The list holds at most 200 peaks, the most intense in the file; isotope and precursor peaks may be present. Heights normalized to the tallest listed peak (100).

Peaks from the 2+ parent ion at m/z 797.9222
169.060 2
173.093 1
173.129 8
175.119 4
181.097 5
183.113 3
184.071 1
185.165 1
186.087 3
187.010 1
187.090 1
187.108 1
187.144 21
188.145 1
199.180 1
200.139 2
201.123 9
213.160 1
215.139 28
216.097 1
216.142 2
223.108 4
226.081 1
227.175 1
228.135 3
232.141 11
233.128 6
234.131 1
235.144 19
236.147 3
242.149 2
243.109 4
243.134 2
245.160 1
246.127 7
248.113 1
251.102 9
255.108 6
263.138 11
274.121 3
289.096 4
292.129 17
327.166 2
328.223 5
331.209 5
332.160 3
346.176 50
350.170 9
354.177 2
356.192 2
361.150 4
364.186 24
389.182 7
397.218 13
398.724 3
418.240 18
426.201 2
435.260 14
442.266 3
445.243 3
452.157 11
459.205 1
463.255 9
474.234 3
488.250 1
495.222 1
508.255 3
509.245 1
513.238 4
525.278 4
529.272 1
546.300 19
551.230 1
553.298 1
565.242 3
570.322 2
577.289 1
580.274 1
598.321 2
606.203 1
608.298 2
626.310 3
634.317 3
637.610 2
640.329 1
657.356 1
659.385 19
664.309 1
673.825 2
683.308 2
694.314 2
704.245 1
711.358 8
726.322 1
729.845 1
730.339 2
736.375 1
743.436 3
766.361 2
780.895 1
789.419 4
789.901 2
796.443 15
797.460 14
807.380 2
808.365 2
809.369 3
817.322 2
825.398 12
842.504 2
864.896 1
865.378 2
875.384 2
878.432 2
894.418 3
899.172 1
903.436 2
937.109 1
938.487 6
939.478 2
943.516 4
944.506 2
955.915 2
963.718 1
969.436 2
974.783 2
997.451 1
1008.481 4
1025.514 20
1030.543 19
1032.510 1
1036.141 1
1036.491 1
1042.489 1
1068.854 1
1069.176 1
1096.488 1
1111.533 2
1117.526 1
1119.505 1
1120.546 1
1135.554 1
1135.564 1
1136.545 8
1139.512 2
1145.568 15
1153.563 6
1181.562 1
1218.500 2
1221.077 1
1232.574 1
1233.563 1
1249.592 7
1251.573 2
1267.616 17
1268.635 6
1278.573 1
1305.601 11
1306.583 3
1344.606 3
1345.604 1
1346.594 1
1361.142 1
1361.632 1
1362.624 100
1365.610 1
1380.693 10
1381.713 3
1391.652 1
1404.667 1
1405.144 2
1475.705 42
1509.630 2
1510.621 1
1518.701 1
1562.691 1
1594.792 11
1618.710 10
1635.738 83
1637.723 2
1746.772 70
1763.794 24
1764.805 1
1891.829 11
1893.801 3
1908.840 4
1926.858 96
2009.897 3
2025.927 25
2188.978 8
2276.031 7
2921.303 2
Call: TLINQSLNWQHQL - confident
Theoretical neutral mass: 1593.8263 Da
Precursor error: +2.2 ppm
Intensity explained: 15%
Cleavages seen: 9 of 12
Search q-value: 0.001
Neutral mass: 1593.830 Da
Fragment matches:
a2	187.144
a2 M+1	188.145
b2	215.139
b2 M+1	216.142
y2-18	242.149
y2-17	243.134
b3	328.223
y3	397.218
b4	442.266
y4-17	508.255
y4	525.278
b5-17	553.298
b5	570.322
y9(2+)	577.289
y10(2+)	634.317
b6-17	640.329
b6	657.356
y5	711.358
y6-17	808.365
y6	825.398
y7	938.487
y8-17	1008.481
y8	1025.514
y9-18	1135.564
y9-17	1136.545
y9	1153.563
y10	1267.616
y11	1380.693

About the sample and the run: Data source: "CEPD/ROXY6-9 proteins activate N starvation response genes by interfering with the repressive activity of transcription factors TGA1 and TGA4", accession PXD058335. The biological source of the sample is Arabidopsis thaliana. Sample conditions: strain: Col-0; material: root; treatment: biotin 150 µM, 1 h; extract: streptavidin pull-down of biotinylated proteins. Cleaved with trypsin. Note that the instrument was Q Exactive HF. Processing: isotope clusters collapsed and converted to charge 1; other peaks left as measured.